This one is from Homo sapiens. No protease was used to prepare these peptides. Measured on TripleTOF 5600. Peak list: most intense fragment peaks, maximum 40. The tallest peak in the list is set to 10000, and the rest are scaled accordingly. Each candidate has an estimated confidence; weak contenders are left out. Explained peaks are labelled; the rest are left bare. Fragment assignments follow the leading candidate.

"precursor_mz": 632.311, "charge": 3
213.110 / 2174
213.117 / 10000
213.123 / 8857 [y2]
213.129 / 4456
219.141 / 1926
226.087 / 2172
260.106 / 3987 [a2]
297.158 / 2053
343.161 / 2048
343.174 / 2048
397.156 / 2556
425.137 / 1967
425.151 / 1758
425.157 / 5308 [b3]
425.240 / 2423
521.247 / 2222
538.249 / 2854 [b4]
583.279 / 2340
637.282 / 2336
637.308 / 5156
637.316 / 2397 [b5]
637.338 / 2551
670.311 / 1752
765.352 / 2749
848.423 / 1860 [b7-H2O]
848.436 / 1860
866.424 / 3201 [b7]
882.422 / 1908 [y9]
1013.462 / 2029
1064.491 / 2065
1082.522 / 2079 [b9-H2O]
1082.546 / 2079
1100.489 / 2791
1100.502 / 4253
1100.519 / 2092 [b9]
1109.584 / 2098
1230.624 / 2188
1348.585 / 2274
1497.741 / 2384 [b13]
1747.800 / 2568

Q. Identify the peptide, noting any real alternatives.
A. (+42.01)-MNHIVQTFSPVNSGQPP
Estimated probability: 99%

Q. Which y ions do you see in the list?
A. y2 and y9.

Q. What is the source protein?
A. Interferon-induced transmembrane protein 2 (IFITM2, Q01629), residues 1 to 17.

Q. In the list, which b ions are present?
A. b3, b4, b5, b7, b9 and b13.

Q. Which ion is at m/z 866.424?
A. That peak, m/z 866.424, is b7: the first 7 residues (MNHIVQT), charge 1+.